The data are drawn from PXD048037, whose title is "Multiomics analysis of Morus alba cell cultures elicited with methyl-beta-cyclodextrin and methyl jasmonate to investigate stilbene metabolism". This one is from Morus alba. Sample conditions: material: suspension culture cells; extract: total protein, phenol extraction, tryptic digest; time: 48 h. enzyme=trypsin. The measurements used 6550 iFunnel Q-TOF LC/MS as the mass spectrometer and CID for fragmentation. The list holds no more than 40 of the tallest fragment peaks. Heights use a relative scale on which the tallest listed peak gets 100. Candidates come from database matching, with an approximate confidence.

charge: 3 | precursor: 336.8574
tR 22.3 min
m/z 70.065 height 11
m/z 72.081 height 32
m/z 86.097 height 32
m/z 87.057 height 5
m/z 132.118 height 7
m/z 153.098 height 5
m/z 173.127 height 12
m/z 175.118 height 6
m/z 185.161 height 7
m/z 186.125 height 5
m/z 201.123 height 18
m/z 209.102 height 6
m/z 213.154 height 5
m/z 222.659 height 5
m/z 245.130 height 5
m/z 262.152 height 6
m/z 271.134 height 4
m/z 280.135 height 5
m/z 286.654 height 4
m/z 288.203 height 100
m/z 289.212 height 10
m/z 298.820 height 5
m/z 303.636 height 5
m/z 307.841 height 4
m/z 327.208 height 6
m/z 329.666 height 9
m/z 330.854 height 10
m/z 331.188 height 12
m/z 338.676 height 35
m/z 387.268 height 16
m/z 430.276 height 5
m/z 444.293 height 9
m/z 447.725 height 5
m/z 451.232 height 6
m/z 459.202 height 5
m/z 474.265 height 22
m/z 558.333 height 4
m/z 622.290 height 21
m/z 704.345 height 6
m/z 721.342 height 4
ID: AHLENGVLR (high, 99%)
Modifications: none
Monoisotopic mass: 1007.5512 Da
Mass error: -0.8 ppm
Intensity explained: 54%
Backbone bonds with an ion: 6 of 8
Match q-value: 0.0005
Source protein: SHSP domain-containing protein (L484_016474, W9QR81)
Protein positions: 150-158
Order not shown by the fragments: A1-H2, L3-E4
Peak annotations: 72.081 = Imm-V, 86.097 = Imm-L/I, 175.118 = y1, 209.102 = b2, 288.203 = y2, 330.854 = precursor-H2O(3+), 331.188 = precursor-H2O(3+) M+1, 387.268 = y3, 444.293 = y4, 451.232 = b4, 558.333 = y5, 622.290 = b6, 704.345 = b7-NH3